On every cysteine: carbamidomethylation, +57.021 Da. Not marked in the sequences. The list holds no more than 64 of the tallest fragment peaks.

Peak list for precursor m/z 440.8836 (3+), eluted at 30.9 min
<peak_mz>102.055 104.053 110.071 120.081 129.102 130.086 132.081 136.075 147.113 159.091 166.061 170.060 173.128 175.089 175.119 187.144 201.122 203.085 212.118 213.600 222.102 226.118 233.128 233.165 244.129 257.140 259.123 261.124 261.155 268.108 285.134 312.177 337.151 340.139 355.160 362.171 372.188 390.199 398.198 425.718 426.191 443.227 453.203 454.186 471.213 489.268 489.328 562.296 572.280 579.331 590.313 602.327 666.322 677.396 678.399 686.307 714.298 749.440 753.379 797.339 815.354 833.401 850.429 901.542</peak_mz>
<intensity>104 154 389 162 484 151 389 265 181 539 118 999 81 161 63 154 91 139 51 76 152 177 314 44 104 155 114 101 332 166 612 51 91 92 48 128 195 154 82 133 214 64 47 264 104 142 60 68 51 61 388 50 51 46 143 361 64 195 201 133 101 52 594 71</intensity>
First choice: WFHPYTVENK
How sure: near certain
PTMs: none
Chemical formula: C64H85N15O16
Theoretical neutral mass: 1319.6299 Da
Bonds covered: 7 of 9
Protein match: AB hydrolase-1 domain-containing protein (SMACR_00027, A0A8S8ZHJ3)
Organism: Sordaria macrospora
Annotated peaks: {"102.055": "immonium E", "110.071": "immonium H", "120.081": "immonium F", "129.102": "y1-H2O", "130.086": "y1-NH3", "136.075": "immonium Y", "147.113": "y1", "159.091": "immonium W", "244.129": "y2-NH3", "261.155": "y2", "362.171": "PYT internal", "372.188": "y3-H2O", "390.199": "y3", "425.718": "y7^2+", "453.203": "b3-H2O", "471.213": "b3", "489.268": "y4", "590.313": "y5", "753.379": "y6", "833.401": "y7-NH3", "850.429": "y7"}

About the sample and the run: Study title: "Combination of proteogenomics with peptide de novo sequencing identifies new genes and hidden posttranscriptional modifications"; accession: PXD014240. Sample species: Sordaria macrospora. Enzyme used for proteolysis: trypsin.